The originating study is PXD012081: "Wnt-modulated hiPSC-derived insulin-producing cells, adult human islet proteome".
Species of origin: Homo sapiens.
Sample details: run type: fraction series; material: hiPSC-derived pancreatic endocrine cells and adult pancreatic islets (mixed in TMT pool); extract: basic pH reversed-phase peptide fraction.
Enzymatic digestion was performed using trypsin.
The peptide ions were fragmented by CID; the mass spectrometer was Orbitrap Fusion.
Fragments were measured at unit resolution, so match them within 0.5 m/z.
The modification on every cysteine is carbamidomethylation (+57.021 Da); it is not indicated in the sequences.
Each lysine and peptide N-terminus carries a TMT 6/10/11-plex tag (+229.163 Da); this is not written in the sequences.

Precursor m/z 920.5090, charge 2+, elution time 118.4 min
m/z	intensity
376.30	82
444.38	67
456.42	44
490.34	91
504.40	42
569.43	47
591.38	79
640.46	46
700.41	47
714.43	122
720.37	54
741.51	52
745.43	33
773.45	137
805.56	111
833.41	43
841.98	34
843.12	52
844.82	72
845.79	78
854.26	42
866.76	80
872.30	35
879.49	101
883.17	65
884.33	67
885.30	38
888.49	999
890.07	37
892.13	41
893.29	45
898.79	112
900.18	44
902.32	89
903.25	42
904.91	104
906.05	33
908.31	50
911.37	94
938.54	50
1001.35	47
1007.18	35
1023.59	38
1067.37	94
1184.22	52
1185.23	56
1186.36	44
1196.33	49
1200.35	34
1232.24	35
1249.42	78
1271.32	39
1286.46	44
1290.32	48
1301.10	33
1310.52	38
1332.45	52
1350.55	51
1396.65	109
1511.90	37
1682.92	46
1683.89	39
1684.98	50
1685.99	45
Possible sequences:
1. VDSLEFSLESQK - 99%
Modified residues: only the fixed ones
Monoisotopic mass: 1839.0031 Da
Mass error: +0.2 ppm
Explained intensity: 20%
Residues the ladder does not order: S3-E5, F6-S7
Fragment matches:
  376.30 y(1)
  444.38 b(2)
  504.40 y(2)
  591.38 y(3)
  720.37 y(4)
  745.43 a(5)
  773.45 b(5)
  833.41 y(5)
  902.32 b(6)-H2O or y(6)-H2O
  911.37 precursor-H2O(2+)
  1067.37 y(7)
  1396.65 y(10)
  1511.90 y(11)